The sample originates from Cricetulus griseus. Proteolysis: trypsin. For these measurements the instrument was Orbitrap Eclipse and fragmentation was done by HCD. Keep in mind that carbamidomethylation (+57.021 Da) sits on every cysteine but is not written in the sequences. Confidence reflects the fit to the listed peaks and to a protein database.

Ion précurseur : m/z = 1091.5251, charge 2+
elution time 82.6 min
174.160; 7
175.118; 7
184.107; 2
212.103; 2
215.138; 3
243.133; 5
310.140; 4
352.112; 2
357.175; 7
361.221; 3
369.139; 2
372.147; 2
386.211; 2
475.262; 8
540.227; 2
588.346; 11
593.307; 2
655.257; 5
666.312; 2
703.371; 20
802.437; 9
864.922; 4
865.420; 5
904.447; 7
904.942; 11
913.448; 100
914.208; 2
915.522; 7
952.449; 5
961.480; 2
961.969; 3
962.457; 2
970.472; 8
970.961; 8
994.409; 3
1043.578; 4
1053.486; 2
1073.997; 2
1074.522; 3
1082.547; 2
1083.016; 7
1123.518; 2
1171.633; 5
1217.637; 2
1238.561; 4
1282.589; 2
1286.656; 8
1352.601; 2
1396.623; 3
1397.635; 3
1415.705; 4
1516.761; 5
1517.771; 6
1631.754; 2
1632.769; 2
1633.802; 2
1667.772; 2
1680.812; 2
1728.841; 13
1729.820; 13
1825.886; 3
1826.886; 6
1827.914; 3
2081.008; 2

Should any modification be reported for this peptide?
No.

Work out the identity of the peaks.
175.118: y1+, 361.221: y3+, 475.262: y4+, 588.346: y5+, 703.371: y6+, 802.437: y7+, 915.522: y8+, 1043.578: y9+, 1171.633: y10+, 1286.656: y11+, 1415.705: y12+, 1516.761: y13+, 1728.841: y15+, 864.922: y15++, 1825.886: y16+, 913.448: y16++, 970.472: y17++, 243.133: b2+, 357.175: b3+, 666.312: b6+, 904.447: y16-H2O++, 904.942: y16-NH3++, 961.969: y17-NH3++, 994.409: b9-NH3+, 215.138: a2+, 1083.016: p-NH3++, 184.107: int NP-CO, 212.103: int NP, 310.140: int PPD, 372.147: int DQQ, 540.227: int PPDTE, 655.257: int PPDTED, 865.420: y15++ 13C, 1517.771: y13+ 13C, 1826.886: y16+ 13C

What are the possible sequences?
1. LENPPDTEDQQLVDINSVR (prob. 0.99)

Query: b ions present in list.
b2, b3 and b6.

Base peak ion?
It is y16++ at m/z 913.448: the last 16 residues (PPDTEDQQLVDINSVR), charge 2+.

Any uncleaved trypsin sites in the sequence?
Zero.

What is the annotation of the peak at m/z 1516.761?
The peak at m/z 1516.761 is assigned to y13+, which represents the last 13 residues (TEDQQLVDINSVR), charge 1+.